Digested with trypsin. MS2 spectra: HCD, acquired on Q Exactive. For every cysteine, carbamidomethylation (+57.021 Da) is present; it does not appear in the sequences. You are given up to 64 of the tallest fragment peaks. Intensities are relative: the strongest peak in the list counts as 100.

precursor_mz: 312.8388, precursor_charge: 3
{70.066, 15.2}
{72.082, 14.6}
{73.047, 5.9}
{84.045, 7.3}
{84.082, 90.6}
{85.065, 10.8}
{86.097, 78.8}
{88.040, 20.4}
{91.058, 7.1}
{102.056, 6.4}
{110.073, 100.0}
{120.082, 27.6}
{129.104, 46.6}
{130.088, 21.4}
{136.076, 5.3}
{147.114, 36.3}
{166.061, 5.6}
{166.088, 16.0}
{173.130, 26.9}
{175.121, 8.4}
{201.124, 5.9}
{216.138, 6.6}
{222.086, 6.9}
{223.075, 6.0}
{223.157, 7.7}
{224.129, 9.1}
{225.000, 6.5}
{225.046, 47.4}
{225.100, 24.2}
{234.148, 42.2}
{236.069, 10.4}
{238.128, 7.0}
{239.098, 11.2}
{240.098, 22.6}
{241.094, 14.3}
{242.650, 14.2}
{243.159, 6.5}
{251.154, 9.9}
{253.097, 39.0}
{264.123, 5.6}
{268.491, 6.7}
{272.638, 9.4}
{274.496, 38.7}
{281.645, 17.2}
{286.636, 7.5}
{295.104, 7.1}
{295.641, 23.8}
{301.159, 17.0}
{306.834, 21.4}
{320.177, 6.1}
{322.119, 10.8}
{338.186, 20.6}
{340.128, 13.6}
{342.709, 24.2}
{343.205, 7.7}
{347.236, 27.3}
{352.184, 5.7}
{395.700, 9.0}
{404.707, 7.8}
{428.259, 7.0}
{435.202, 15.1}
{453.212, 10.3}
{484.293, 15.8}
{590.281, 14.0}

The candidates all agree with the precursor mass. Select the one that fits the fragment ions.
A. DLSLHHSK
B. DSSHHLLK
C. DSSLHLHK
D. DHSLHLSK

It is D, DHSLHLSK.

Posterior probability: 0.99
Annotated peaks: 147.114: y1 | 234.148: y2 | 347.236: y3 | 484.293: y4 | 242.650: y4²⁺ | 342.709: y6²⁺ | 274.496: y7³⁺ | 253.097: b2 | 340.128: b3 | 453.212: b4 | 590.281: b5 | 295.641: b5²⁺ | 352.184: b6²⁺ | 395.700: b7²⁺ | 129.104: y1-H2O | 130.088: y1-NH3 | 216.138: y2-H2O | 322.119: b3-H2O | 435.202: b4-H2O | 286.636: b5-H2O²⁺ | 88.040: a1 | 225.100: a2 | 306.834: p-H2O³⁺ | 173.130: SL-CO internal | 201.124: SL internal | 223.157: LH-CO internal | 251.154: LH internal | 320.177: HSL-H2O internal | 338.186: HSL internal | 84.082: imm(K-NH3) | 86.097: imm(L/I) | 110.073: imm(H)